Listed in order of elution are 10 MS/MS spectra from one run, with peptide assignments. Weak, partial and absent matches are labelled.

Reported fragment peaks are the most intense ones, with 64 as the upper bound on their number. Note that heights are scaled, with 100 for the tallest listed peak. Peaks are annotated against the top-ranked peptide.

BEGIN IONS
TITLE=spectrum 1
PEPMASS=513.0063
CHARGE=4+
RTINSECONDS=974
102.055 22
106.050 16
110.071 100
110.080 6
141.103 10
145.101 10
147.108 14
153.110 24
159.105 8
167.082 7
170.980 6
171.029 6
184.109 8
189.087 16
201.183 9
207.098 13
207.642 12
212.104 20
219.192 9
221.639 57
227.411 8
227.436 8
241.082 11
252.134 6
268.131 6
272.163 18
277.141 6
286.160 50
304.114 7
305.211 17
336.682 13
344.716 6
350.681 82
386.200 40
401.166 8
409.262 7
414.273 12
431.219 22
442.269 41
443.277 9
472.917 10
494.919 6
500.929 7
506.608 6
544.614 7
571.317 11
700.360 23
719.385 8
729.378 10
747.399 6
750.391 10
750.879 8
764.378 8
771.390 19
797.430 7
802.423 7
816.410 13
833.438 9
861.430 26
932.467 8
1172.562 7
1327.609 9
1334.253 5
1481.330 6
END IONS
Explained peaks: y1 = 106.050 | y2 = 207.098 | b1 = 442.269 | b1²⁺ = 221.639 | b2 = 571.317 | b2²⁺ = 286.160 | b3 = 700.360 | b3²⁺ = 350.681 | b4 = 771.390 | b4²⁺ = 386.200 | b10³⁺ = 472.917 | b12²⁺ = 816.410 | b12³⁺ = 544.614 | y2-H2O = 189.087 | y3-NH3 = 304.114 | y4-NH3 = 401.166 | b11-H2O²⁺ = 750.391 | b11-NH3²⁺ = 750.879 | a1 = 414.273 | internal NP-CO = 184.109 | internal NP = 212.104 | Imm-E = 102.055 | Imm-H = 110.071 | whole tag = 305.211
Rank 1: [iTRAQ8plex]-HEEAPGHRPTTNPNTS - 0.99
Mass error: -0.8 ppm
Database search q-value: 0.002
Measured neutral mass: 2047.996 Da
Termini: one end was not made by the enzyme
Residues whose order the peaks leave open: P5-T10, T11-N12, P13-N14

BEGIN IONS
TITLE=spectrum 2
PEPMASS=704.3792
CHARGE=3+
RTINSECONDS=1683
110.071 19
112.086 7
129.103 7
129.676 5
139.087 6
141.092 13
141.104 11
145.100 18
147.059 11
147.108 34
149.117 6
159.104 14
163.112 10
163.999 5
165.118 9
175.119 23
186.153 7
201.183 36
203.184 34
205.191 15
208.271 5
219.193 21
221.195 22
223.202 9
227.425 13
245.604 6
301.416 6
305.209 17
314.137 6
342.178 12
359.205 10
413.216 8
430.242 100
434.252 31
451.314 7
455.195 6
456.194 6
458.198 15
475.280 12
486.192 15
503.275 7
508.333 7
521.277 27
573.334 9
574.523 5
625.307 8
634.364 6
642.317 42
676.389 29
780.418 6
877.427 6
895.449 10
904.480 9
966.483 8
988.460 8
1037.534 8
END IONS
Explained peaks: y1 = 175.119 | y3 = 359.205 | y4 = 430.242 | y6 = 642.317 | y8²⁺ = 573.334 | b1 = 434.252 | b2 = 521.277 | b3 = 634.364 | b5 = 895.449 | b6 = 966.483 | b7 = 1037.534 | y3-NH3 = 342.178 | y4-NH3 = 413.216 | b2-H2O = 503.275 | b5-H2O = 877.427 | Imm-R-NH3 = 112.086
Rank 1: [iTRAQ8plex]-ESLC[Propionamide]SAAK[iTRAQ8plex]PDAPSR - 0.75
Measured neutral mass: 2110.116 Da

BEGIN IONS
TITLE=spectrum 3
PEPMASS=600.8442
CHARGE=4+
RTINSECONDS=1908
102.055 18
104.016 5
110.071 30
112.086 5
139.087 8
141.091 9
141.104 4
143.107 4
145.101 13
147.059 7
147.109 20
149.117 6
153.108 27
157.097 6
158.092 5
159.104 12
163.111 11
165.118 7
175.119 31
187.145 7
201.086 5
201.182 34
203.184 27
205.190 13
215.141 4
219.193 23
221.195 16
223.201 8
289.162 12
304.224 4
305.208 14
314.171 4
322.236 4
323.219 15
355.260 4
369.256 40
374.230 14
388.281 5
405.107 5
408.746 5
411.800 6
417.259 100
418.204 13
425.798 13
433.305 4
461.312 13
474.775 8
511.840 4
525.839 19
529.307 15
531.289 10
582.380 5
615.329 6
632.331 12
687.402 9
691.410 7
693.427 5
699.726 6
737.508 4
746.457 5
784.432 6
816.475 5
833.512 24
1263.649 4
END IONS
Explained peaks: y1 = 175.119 | y4 = 833.512 | y4²⁺ = 417.259 | y5²⁺ = 474.775 | b1 = 737.508 | b1²⁺ = 369.256 | b2²⁺ = 425.798 | b3²⁺ = 461.312 | b4²⁺ = 525.839 | b5²⁺ = 582.380 | b8²⁺ = 784.432 | y1-NH3 = 158.092 | y4-NH3 = 816.475 | y4-NH3²⁺ = 408.746 | internal IAE = 314.171 | internal C[Propionamide]DD = 405.107 | Imm-E = 102.055 | Imm-R-NH3 = 112.086
Rank 1: [iTRAQ8plex]-K[iTRAQ8plex]IAELC[Propionamide]DDPK[iTRAQ8plex]ER - 0.70
Measured neutral mass: 2399.348 Da

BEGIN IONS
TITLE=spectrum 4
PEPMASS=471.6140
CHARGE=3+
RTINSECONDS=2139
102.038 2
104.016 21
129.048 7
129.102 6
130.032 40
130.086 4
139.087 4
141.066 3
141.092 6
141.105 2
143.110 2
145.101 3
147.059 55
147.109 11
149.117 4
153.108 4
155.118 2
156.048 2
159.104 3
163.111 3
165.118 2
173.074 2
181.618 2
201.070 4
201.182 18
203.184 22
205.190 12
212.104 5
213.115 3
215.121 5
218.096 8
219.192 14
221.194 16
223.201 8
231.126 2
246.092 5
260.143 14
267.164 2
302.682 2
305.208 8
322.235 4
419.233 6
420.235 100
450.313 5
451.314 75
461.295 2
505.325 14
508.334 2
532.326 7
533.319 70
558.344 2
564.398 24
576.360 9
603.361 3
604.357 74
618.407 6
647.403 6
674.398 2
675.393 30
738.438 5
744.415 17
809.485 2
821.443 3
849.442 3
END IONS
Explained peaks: y1 = 451.314 | y2 = 564.398 | y3 = 738.438 | y4 = 809.485 | b1 = 420.235 | b2 = 533.319 | b3 = 604.357 | b4 = 675.393 | b5 = 849.442 | a2 = 505.325 | a3 = 576.360 | a4 = 647.403 | a5 = 821.443 | whole tag = 305.208
Rank 1: [iTRAQ8plex]-DLAAC[Propionamide]IK[iTRAQ8plex] - 0.90
Mass error: -8.3 ppm
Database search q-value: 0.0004
Measured neutral mass: 1411.820 Da
Residues whose order the peaks leave open: none

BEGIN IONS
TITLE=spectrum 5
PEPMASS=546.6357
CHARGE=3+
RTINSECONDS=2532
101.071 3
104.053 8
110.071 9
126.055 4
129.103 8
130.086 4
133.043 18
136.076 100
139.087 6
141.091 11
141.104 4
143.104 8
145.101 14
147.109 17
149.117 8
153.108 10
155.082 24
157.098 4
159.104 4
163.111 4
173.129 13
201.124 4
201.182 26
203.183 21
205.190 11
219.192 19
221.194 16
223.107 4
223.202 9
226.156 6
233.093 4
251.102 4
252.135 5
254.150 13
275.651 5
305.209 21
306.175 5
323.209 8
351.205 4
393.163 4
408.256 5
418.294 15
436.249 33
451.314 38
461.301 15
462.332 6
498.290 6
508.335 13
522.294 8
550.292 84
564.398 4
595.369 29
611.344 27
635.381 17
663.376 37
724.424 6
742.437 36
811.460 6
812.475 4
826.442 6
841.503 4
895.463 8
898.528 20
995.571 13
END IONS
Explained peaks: y1 = 451.314 | y2 = 611.344 | y2²⁺ = 306.175 | y3 = 724.424 | y4 = 811.460 | b1 = 436.249 | b2 = 550.292 | b3 = 663.376 | b4 = 826.442 | b5-H2O = 895.463 | a1 = 408.256 | a2 = 522.294 | a3 = 635.381 | internal YS-CO = 223.107 | internal YS-H2O = 233.093 | internal YS = 251.102 | Imm-M = 104.053 | Imm-C(cam) = 133.043 | Imm-Y = 136.076 | whole tag = 305.209
Rank 1: [iTRAQ8plex]-MNLYSLC[Carbamidomethyl]K[iTRAQ8plex] picked at isotope +1 - 0.99
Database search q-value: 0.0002
Measured neutral mass: 1636.885 Da (M+1 peak)
Residues whose order the peaks leave open: none

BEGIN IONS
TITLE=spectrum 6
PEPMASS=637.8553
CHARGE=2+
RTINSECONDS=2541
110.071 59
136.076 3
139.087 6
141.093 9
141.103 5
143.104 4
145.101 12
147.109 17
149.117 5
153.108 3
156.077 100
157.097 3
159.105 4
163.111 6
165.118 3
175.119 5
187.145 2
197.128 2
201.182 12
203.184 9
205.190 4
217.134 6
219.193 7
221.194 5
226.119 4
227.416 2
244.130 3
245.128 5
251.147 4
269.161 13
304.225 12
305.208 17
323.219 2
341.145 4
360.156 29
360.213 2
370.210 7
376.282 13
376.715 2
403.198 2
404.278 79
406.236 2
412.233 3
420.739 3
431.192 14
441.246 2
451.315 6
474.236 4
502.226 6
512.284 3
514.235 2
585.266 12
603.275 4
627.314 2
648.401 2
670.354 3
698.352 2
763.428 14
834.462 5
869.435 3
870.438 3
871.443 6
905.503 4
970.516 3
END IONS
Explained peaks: y1 = 156.077 | y2 = 269.161 | y3 = 370.210 | y4 = 441.246 | y5 = 512.284 | y6 = 627.314 | b1 = 404.278 | b3 = 648.401 | b4 = 763.428 | b5 = 834.462 | b6 = 905.503 | a1 = 376.282 | internal PF-CO = 217.134 | internal AAT-H2O = 226.119 | internal AAT = 244.130 | internal PF = 245.128 | internal PFD = 360.156 | internal PFDA = 431.192 | internal PFDAA = 502.226 | internal PFDAAT = 603.275 | Imm-H = 110.071
Rank 1: [iTRAQ8plex]-VPFDAATLH - 0.99
Mass error: -1.0 ppm
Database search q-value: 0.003
Measured neutral mass: 1273.696 Da
Termini: one end was not made by the enzyme
Residues whose order the peaks leave open: P2-F3

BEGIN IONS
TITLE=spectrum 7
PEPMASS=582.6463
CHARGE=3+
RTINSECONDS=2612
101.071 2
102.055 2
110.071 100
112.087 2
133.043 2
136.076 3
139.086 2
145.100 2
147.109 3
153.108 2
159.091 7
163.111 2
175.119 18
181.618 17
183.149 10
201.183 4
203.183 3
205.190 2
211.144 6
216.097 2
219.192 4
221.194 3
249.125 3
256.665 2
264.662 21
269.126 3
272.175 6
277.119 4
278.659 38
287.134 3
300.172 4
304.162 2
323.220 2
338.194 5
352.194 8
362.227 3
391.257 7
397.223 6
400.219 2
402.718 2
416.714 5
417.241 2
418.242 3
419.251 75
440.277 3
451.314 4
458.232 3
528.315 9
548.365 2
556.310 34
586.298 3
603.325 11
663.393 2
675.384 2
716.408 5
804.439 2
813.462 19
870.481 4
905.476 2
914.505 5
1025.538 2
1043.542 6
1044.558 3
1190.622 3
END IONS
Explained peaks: y1 = 175.119 | y2 = 304.162 | y3 = 417.241 | y4 = 603.325 | y5 = 716.408 | y6 = 813.462 | y7 = 914.505 | y8 = 1043.542 | y9 = 1190.622 | b1 = 362.227 | b2 = 556.310 | b2²⁺ = 278.659 | b3²⁺ = 352.194 | b4²⁺ = 416.714 | y2-NH3 = 287.134 | y3-NH3 = 400.219 | y4-NH3 = 586.298 | y8-H2O = 1025.538 | b5-H2O²⁺ = 458.232 | a2 = 528.315 | a3 = 675.384 | internal PI-CO = 183.149 | internal PI = 211.144 | internal FE = 277.119 | internal PIW = 397.223 | Imm-E = 102.055 | Imm-H = 110.071 | Imm-R-NH3 = 112.087 | Imm-W = 159.091
Rank 1: [iTRAQ8plex]-GH[Carbamidomethyl]FETPIWIER - 0.65
Measured neutral mass: 1744.917 Da

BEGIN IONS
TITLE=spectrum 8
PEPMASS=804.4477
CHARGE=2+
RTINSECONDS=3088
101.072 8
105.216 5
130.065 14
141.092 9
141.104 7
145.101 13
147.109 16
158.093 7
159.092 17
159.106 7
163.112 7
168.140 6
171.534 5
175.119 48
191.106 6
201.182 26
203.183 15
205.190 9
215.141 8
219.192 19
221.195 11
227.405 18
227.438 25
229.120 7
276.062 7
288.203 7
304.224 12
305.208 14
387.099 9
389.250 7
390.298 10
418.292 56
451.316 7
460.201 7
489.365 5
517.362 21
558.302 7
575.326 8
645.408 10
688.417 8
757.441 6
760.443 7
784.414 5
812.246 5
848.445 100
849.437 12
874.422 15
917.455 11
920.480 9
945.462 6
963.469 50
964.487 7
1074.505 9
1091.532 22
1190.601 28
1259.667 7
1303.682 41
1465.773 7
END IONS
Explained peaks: y1 = 175.119 | y2 = 288.203 | y3 = 389.250 | y4 = 575.326 | y5 = 688.417 | y6 = 848.445 | y7 = 963.469 | y8 = 1091.532 | y9 = 1190.601 | b1 = 418.292 | b2 = 517.362 | b4 = 760.443 | b5 = 920.480 | y1-NH3 = 158.093 | y4-NH3 = 558.302 | y7-H2O = 945.462 | y8-NH3 = 1074.505 | b8-NH3 = 1303.682 | a1 = 390.298 | a2 = 489.365 | internal TL = 215.141 | internal N[Deamidated]C[Carbamidomethyl] = 276.062 | internal C[Carbamidomethyl]LW = 460.201 | Imm-Q = 101.072 | Imm-W = 159.092
Rank 1: [iTRAQ8plex]-LVQN[Deamidated]C[Carbamidomethyl]LWTLR - 0.99
Mass error: +0.0 ppm
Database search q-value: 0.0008
Measured neutral mass: 1606.881 Da
Residues whose order the peaks leave open: none

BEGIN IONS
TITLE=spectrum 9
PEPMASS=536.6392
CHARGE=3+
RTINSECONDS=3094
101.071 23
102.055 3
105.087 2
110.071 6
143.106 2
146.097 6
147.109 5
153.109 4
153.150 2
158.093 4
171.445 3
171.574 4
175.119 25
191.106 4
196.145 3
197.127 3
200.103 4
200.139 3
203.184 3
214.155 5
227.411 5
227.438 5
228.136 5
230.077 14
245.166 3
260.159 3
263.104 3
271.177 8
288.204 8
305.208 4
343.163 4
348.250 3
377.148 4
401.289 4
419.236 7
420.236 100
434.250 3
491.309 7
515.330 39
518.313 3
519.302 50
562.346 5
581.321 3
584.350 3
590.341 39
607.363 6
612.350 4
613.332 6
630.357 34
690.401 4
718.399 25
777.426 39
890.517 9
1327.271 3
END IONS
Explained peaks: y1 = 175.119 | y2 = 288.204 | y3 = 401.289 | y4 = 515.330 | y5 = 630.357 | y6 = 777.426 | y7 = 890.517 | b1 = 420.236 | b2 = 519.302 | b3 = 590.341 | b4 = 718.399 | y1-NH3 = 158.093 | y2-NH3 = 271.177 | y5-NH3 = 613.332 | a2 = 491.309 | a3 = 562.346 | internal AQ = 200.103 | internal NI-CO = 200.139 | internal NI = 228.136 | internal N[Deamidated]N = 230.077 | internal FN[Deamidated] = 263.104 | internal N[Deamidated]NI = 343.163 | internal FN[Deamidated]N = 377.148 | Imm-Q = 101.071
Rank 1: [iTRAQ8plex]-DVAQIFN[Deamidated]NILR - 0.99
Mass error: -1.7 ppm
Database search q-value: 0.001
Measured neutral mass: 1606.896 Da
Residues whose order the peaks leave open: none

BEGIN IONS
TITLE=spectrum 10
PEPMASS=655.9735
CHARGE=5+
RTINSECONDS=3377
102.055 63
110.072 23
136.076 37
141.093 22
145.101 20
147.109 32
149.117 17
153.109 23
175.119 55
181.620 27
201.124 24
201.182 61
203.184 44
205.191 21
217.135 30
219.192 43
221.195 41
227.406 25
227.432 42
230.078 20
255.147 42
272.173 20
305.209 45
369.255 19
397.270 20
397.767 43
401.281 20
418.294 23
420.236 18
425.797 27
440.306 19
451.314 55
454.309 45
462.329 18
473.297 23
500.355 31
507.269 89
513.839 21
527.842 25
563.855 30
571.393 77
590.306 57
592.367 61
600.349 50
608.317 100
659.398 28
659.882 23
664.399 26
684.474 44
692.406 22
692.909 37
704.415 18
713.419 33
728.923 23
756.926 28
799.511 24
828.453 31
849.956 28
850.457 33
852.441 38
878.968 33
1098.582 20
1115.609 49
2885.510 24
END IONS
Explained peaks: y1 = 175.119 | y2 = 272.173 | y5 = 600.349 | y6 = 713.419 | y7 = 828.453 | y9²⁺ = 704.415 | b1²⁺ = 369.255 | b2²⁺ = 425.797 | b4²⁺ = 592.367 | b6²⁺ = 692.406 | b7²⁺ = 756.926 | y2-NH3 = 255.147 | Imm-E = 102.055 | b6²⁺+i = 692.909
Rank 1: [iTRAQ8plex]-K[iTRAQ8plex]LFE[Carbamidomethyl]AEEQDLFK[iTRAQ8plex]DIQSLPR - 0.30 or [iTRAQ8plex]-K[iTRAQ8plex]LFEAE[Carbamidomethyl]EQDLFK[iTRAQ8plex]DIQSLPR - 0.10
Too few site-determining ions to place the modification firmly.
Measured neutral mass: 3274.831 Da

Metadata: Derived from Capra hircus. Ovarian proteins extracted, trypsin digested, iTRAQ labelled and pooled; Easy-nLC 1200 C18 nano-LC (60 min gradient) coupled to Orbitrap Exploris 480, nano-ESI positive, data-dependent acquisition with HCD. The sample: strain: Anhui white goat; material: ovary; itraq mix: prepubertal and pubertal ovaries. Proteolysis: trypsin.